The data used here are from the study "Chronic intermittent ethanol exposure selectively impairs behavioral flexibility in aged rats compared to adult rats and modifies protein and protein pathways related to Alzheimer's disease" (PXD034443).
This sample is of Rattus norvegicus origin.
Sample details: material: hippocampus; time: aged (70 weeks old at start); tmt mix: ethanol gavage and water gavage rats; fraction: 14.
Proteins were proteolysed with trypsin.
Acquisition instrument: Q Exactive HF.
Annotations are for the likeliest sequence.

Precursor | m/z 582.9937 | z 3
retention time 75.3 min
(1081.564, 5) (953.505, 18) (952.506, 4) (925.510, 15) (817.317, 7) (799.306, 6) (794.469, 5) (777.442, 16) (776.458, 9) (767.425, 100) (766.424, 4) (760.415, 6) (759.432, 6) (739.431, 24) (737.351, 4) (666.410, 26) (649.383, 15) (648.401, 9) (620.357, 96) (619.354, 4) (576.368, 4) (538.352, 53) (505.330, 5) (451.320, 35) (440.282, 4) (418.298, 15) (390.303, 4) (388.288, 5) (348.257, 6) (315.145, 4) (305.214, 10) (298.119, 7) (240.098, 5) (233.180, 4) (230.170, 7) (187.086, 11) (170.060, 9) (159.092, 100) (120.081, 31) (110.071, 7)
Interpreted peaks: 451.320 (y1 +K(tmtpro)), 538.352 (y2 +S), 666.410 (y3 +Q), 794.469 (y4 +Q), 418.298 (b1 +(tmtpro)-L), 505.330 (b2 +S), 620.357 (b3 +D), 767.425 (b4 +F), 953.505 (b5 +W), 1081.564 (b6 +Q), 648.401 (y3-H2O), 649.383 (y3-NH3), 776.458 (y4-H2O), 777.442 (y4-NH3), 390.303 (a1), 739.431 (a4), 925.510 (a5), 315.145 (internal WQ), 120.081 (imm. F), 159.092 (imm. W), 305.214 (intact tag)
Best hit: (tmtpro)-LSDFWQQSK(tmtpro)
Estimated confidence: 99%
Mods: a TMTpro tag on the N-terminus and a TMTpro tag on K9 | Chemical formula: C68[13C]14H125N15[15N]4O22 | Mass error: -0.3 ppm | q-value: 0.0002 | Protein match: Ubiquitin associated and SH3 domain containing, B (Ubash3b, A0A8I5YC04) | Protein positions: 65-73 | Taxon: Rattus norvegicus | Measured neutral mass: 1745.959 Da | Residues the ladder does not order: none